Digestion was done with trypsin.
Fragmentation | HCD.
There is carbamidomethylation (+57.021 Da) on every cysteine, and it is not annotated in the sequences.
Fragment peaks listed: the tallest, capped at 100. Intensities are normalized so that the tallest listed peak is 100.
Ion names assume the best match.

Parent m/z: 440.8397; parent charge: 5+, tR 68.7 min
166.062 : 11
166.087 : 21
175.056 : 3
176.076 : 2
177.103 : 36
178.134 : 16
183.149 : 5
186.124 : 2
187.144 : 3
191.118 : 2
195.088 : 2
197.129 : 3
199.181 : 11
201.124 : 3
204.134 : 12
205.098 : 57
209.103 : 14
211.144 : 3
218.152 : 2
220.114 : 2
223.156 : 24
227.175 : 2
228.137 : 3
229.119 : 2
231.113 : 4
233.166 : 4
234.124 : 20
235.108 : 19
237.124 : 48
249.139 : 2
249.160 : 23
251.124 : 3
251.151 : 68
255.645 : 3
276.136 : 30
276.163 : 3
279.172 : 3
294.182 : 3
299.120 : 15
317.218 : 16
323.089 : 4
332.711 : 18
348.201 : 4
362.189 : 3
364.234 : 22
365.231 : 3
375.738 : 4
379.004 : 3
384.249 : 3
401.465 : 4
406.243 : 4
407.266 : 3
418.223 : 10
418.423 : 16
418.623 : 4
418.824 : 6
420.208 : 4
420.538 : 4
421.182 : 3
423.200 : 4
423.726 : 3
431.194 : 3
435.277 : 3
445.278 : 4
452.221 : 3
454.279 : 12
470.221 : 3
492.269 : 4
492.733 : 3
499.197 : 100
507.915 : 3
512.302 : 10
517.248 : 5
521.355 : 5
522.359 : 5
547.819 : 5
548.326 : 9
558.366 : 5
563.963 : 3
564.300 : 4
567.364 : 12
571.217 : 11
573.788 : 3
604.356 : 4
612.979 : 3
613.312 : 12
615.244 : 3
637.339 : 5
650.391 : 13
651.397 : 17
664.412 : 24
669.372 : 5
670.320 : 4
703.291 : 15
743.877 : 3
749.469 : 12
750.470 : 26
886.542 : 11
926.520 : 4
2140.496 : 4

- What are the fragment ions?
  204.13 y2 | 317.22 y3 | 454.28 y4 | 567.36 y5 | 664.41 y6 | 332.71 y6^2 | 406.24 y7^2 | 926.52 y8 | 669.37 y12^2 | 492.27 y13^3 | 563.96 y16^3 | 612.98 y17^3 | 418.22 y19^5 | 251.15 b2 | 364.23 b3 | 573.79 b11^2 | 186.12 y2-18 | 637.34 b6-18 | 223.16 a2 | 348.20 internal-PLH | 421.18 internal-HGPE | 418.42 y19^5 13C | 418.62 y19^5 13C2 | 418.82 y19^5 13C3 | 564.30 y16^3 13C

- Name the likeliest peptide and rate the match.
  LHIFSGAHGPEKDFPLHLGK
Confidence: 0.99